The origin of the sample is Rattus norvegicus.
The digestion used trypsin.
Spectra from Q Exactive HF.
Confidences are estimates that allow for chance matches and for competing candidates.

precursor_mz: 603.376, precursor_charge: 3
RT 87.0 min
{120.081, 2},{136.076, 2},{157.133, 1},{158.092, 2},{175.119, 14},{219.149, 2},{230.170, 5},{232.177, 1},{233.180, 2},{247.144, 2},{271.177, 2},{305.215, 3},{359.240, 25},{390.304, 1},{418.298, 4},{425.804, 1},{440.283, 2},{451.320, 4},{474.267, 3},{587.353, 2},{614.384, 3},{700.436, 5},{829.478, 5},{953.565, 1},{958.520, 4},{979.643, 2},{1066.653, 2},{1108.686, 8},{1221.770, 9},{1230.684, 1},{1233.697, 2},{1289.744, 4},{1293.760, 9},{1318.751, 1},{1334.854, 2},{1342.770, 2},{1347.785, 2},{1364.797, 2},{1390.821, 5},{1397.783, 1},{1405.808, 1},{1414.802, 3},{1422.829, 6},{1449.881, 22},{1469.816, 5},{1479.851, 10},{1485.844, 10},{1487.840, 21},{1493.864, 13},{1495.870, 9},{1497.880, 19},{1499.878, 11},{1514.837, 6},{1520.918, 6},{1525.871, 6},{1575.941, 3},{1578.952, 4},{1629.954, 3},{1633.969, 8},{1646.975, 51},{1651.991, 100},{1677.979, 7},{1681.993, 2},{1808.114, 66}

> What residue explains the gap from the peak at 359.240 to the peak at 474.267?
They sit 115.027 apart, and that matches aspartate (D) (residue mass 115.027).

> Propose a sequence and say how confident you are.
[+304.2071]-LK[+304.2071]EELIDAIR - 0.99

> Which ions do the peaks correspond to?
| m/z | ion |
|---|---|
| 175.119 | y1 |
| 359.240 | y3 |
| 474.267 | y4 |
| 587.353 | y5 |
| 700.436 | y6 |
| 829.478 | y7 |
| 958.520 | y8 |
| 1390.821 | y9 |
| 418.298 | b1 |
| 425.804 | b2++ |
| 979.643 | b3 |
| 1108.686 | b4 |
| 1221.770 | b5 |
| 1334.854 | b6 |
| 1449.881 | b7 |
| 1520.918 | b8 |
| 158.092 | y1-NH3 |
| 271.177 | y2-NH3 |
| 390.304 | a1 |
| 1808.114 | precursor |
| 305.215 | whole tag |

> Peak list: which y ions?
y1, y3, y4, y5, y6, y7, y8 and y9.

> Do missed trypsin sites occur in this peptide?
Total missed: 1 (after K2).